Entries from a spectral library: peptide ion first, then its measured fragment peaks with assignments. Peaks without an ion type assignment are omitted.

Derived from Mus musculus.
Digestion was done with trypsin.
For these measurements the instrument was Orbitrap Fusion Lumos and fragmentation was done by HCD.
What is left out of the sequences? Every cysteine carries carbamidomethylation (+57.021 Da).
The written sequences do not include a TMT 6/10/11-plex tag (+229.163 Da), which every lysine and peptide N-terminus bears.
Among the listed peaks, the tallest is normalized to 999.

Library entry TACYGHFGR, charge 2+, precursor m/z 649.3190
120.0807: 90 = F immonium
136.0756: 75 = Y immonium
158.0923: 87 = y1-NH3
167.0927: 76 = internal GH-CO
175.1189: 224 = y1
195.0876: 71 = internal GH
215.1138: 49 = y2-NH3
230.1700: 463 = intact tag
232.1404: 89 = y2
257.1397: 56 = internal HF-CO
285.1346: 102 = internal HF
303.2229: 106 = a1
331.2178: 208 = b1
358.1510: 52 = internal YGH
362.1823: 74 = y3-NH3
379.2090: 127 = y3
402.2550: 127 = b2
460.2185: 276 = b6^2
499.2414: 49 = y4-NH3
516.2674: 84 = y4
533.7527: 61 = b7^2
534.2908: 113 = a3
556.2625: 51 = y5-NH3
562.2860: 262 = b3
573.2891: 124 = y5
640.3140: 94 = prec-H2O^2
640.8062: 131 = prec-NH3^2
697.3534: 177 = a4
725.3488: 264 = b4
736.3534: 128 = y6
754.3749: 64 = a5
782.3701: 999 = b5
891.4333: 256 = a6
896.3824: 225 = y7
919.4284: 234 = b6
967.4194: 388 = y8
1038.4987: 48 = a7
1066.4965: 54 = b7
Probability: 99%

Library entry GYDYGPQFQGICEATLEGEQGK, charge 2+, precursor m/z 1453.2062
226.1185: 56 = internal PQ
230.1700: 355 = intact tag
259.1968: 25 = a1
283.1400: 17 = internal GPQ
287.1917: 94 = b1
290.0806: 22 = internal CE
361.1176: 23 = internal CEA
373.1869: 17 = internal PQF
376.2758: 109 = y1
422.2602: 106 = a2
433.2972: 218 = y2
450.2550: 94 = b2
501.2451: 18 = internal PQFQ
544.3295: 54 = y3-NH3
558.2680: 20 = internal PQFQG
561.3557: 201 = y3
565.2819: 999 = b3
672.3872: 19 = y4-H2O
690.3982: 68 = y4
700.3500: 78 = a4
728.3452: 240 = b4
747.4197: 357 = y5
757.3715: 29 = a5
785.3663: 318 = b5
858.4513: 44 = y6-H2O
876.4616: 193 = y6
882.4192: 42 = b6
982.4822: 143 = a7
989.5457: 148 = y7
1010.4769: 241 = b7
1090.5931: 139 = y8
1129.5504: 113 = a8
1157.5454: 115 = b8
1161.6300: 105 = y9
1257.6093: 39 = a9
1285.6039: 119 = b9
1290.6713: 42 = y10
1342.6248: 99 = b10
1427.7134: 27 = a11
1428.7172: 38 = a11 13C
1433.6851: 29 = y11-NH3
1444.7025: 31 = prec-NH3^2
1450.7024: 101 = y11
1455.7085: 42 = b11
1456.7114: 59 = b11 13C
1563.7860: 18 = y12
1603.7952: 22 = y13-NH3
1620.8076: 71 = y13
1621.8099: 83 = y13 13C
1731.8473: 25 = y14-NH3
1748.8667: 19 = y14
1749.8693: 22 = y14 13C
Probability: 99%